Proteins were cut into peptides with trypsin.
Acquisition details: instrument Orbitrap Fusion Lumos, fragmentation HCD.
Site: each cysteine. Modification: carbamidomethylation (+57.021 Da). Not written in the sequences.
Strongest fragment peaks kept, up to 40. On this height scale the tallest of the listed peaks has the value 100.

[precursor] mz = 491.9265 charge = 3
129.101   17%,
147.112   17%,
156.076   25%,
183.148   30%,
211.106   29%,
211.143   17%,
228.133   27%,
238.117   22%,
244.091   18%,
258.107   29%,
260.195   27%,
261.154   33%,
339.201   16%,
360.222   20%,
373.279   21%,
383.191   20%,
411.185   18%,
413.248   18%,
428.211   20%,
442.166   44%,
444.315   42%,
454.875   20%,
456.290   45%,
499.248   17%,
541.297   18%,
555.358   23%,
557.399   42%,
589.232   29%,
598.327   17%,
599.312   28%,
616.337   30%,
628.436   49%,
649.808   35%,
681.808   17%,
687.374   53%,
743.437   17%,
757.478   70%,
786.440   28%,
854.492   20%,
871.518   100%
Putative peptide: AGELIGM[+15.9949]VAQQVGGK
Confidence in the match: 0.98
PTMs: oxidation on M7; Molecular formula: C62H108N18O21S; Calculated mass: 1472.7657 Da; Precursor error: -5.5 ppm; Share of listed intensity explained: 23%; Bonds covered: 8 of 14; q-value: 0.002; Neutral mass: 1472.758 Da; Order not fixed by the main ion series: A1-E3, L4-G6
Peaks accounted for: y1-18 at 129.101, y1 at 147.112, b3 at 258.107, y3 at 261.154, y4 at 360.222, b6 at 541.297, y6-17 at 599.312, y6 at 616.337, y7 at 687.374, y8 at 786.440